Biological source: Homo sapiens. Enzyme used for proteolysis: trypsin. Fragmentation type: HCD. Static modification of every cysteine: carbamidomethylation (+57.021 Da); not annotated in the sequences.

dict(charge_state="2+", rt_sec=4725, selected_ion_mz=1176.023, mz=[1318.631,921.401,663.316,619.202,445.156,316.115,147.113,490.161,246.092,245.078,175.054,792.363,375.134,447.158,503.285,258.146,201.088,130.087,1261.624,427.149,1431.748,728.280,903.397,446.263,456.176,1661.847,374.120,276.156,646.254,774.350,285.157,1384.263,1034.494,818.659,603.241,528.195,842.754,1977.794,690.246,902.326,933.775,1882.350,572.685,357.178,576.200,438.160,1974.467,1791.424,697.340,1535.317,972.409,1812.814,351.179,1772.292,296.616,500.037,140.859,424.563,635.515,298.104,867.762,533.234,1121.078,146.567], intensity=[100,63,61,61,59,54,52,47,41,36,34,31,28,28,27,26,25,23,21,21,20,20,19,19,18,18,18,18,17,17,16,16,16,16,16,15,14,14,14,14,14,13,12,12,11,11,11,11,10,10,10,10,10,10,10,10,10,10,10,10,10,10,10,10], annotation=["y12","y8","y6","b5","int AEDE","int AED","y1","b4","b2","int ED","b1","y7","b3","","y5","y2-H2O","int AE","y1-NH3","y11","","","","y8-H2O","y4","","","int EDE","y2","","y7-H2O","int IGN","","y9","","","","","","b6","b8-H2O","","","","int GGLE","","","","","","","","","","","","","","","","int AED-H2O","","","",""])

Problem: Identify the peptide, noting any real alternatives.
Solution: (carb)-MAEDEAETIGNLIEECGGLEK (confidence 99%)

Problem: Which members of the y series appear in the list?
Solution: y1, y2, y4, y5, y6, y7, y8, y9, y11 and y12.